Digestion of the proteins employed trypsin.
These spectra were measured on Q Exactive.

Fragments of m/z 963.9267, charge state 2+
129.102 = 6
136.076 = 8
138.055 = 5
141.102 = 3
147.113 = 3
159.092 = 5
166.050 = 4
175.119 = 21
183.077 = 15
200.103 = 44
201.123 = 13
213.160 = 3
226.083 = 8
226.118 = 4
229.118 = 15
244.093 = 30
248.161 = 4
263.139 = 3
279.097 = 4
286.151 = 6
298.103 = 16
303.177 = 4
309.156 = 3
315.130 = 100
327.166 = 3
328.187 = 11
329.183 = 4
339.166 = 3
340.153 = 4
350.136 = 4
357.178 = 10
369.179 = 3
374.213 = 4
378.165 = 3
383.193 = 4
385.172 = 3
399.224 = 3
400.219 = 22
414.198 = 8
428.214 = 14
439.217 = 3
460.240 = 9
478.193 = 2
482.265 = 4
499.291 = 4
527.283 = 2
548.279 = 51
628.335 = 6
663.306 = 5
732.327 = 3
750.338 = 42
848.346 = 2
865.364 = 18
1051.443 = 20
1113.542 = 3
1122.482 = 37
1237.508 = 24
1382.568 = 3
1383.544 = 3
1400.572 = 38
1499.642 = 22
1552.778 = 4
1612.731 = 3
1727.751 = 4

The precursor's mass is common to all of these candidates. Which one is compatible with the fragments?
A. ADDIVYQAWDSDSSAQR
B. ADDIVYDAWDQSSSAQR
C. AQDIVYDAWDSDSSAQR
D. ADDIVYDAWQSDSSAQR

Candidate C. Matches (b and y ions) = 9 for A, 4 for B, 18 for C and 6 for D.

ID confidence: 0.99
Matched peaks: 136.076 -> imm. Y, 159.092 -> imm. W, 175.119 -> y1, 183.077 -> b2-17, 200.103 -> b2, 201.123 -> internal DI-28, 213.160 -> internal IV, 229.118 -> internal DI, 244.093 -> internal QD, 263.139 -> internal VY, 279.097 -> internal YD, 286.151 -> y2-17, 298.103 -> b3-17, 303.177 -> y2, 315.130 -> b3, 328.187 -> internal DIV, 350.136 -> internal YDA, 357.178 -> internal QDI, 374.213 -> y3, 378.165 -> internal VYD, 400.219 -> a4, 428.214 -> b4, 499.291 -> a5, 527.283 -> b5, 548.279 -> y5, 663.306 -> y6, 732.327 -> y7-18, 750.338 -> y7, 848.346 -> y8-17, 865.364 -> y8, 1051.443 -> y9, 1122.482 -> y10, 1237.508 -> y11, 1382.568 -> y12-18, 1383.544 -> y12-17, 1400.572 -> y12, 1499.642 -> y13, 1612.731 -> y14, 1727.751 -> y15